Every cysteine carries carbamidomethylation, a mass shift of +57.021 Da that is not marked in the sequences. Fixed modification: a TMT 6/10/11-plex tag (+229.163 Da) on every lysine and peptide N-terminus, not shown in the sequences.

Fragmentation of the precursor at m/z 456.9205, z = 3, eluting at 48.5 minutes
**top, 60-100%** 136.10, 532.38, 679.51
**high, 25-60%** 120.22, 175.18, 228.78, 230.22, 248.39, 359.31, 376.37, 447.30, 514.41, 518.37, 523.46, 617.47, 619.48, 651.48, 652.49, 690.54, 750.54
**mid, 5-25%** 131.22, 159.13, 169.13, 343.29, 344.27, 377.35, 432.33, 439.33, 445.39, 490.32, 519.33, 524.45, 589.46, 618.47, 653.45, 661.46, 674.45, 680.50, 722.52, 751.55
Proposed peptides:
  NTSFAYPAIR (very high)
Modified residues: only the fixed ones
Theoretical neutral mass: 1367.7400 Da
Error: -0.3 ppm
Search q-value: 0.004
From protein: Small ribosomal subunit protein mS29 (DAP3, P51398)
Organism: Homo sapiens
Neutral mass: 1367.740 Da
Order not fixed by the main ion series: A8-I9
Matched peaks:
Imm-F: 120.22
Imm-Y: 136.10
y1: 175.18
y4++: 228.78
b1: 344.27
y3: 359.31
b2: 445.39
b3-H2O: 514.41
b3: 532.38
y5: 619.48
a4: 651.48
b4-H2O: 661.46
b4: 679.51
b4 M+1: 680.50
y6: 690.54
b5: 750.54
b5 M+1: 751.55

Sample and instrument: Sampled organism(s): Homo sapiens. Protein cleavage by trypsin. Fragment spectra were generated by HCD and measured on Orbitrap Fusion. Expect fragment mass errors of up to 0.5 m/z.